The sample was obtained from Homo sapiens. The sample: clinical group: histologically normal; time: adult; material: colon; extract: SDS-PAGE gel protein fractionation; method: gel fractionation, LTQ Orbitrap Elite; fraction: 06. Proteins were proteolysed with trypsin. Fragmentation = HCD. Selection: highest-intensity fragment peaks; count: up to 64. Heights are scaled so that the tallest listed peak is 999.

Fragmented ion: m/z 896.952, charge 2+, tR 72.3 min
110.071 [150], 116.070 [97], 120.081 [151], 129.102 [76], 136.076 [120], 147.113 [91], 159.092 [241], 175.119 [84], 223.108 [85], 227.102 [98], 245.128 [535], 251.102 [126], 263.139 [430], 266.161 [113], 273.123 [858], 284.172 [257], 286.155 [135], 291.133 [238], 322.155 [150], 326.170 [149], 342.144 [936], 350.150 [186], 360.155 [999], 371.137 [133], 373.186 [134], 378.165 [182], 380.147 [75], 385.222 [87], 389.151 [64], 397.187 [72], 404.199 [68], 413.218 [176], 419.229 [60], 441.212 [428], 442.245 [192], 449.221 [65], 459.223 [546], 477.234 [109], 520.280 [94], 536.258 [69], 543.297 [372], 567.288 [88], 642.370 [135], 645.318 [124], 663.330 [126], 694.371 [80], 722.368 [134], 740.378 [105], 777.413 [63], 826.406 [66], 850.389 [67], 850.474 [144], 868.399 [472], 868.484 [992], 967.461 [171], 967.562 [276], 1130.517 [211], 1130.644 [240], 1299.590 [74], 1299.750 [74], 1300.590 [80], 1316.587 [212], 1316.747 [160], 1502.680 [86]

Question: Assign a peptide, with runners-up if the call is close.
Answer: [Acetyl]-TFSVWYVPEVTGTHK, confident, 99%

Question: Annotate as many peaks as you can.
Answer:
y1: 147.11
y2: 284.17
y3: 385.22
y4: 442.25
b2: 291.13
b3: 378.17
b4: 477.23
y1-H2O: 129.10
y2-H2O: 266.16
b2-H2O: 273.12
b3-H2O: 360.16
b4-H2O: 459.22
a1: 116.07
a2: 263.14
int VPE: 326.17
int SVW: 373.19
int VWY: 449.22
H immonium: 110.07
F immonium: 120.08
Y immonium: 136.08
W immonium: 159.09